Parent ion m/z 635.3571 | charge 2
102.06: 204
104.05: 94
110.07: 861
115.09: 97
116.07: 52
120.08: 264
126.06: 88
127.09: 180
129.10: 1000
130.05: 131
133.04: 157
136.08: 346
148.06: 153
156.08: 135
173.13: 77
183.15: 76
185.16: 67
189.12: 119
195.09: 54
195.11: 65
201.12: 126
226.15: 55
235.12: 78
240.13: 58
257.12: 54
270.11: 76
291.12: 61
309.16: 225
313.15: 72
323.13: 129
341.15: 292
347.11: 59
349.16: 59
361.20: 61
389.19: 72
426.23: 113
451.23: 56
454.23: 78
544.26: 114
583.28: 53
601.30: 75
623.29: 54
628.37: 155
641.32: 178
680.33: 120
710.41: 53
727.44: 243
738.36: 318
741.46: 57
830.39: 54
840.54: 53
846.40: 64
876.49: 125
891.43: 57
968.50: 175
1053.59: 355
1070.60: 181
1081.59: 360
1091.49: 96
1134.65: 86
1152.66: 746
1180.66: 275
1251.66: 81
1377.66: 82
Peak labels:
y2 +VA	189.12
b3 +[-17.0265]-QAS	270.11
b4 +A	341.15
b5 +I	454.23
b9	968.50
b10 +L	1081.59
b11 +V	1180.66
y10-17	1070.60
b4-18	323.13
a4	313.15
a5	426.23
a10	1053.59
a11	1152.66
imm. E	102.06
Peptide call: [-17.0265]-QASAIKKEELVA, probable
Modifications: cyclisation to pyroglutamate on the N-terminus | Calculated monoisotopic mass: 1268.6976 Da | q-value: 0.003 | Source protein: Secretogranin-1 (CHGB, P05060) | Residues: 204-215 | Taxon: Homo sapiens | Residues whose order the peaks leave open: Q1-S3, K6-E9

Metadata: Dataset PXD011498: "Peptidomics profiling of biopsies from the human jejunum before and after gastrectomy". Sample source (organism): Homo sapiens. Sample conditions: material: jejunum biopsy tissue; extract: peptides, guanidine HCl homogenate, acetonitrile precipitation, HLB solid phase extraction, reduced and alkylated. These peptides were analyzed without prior protease digestion. The instrument was Q Exactive.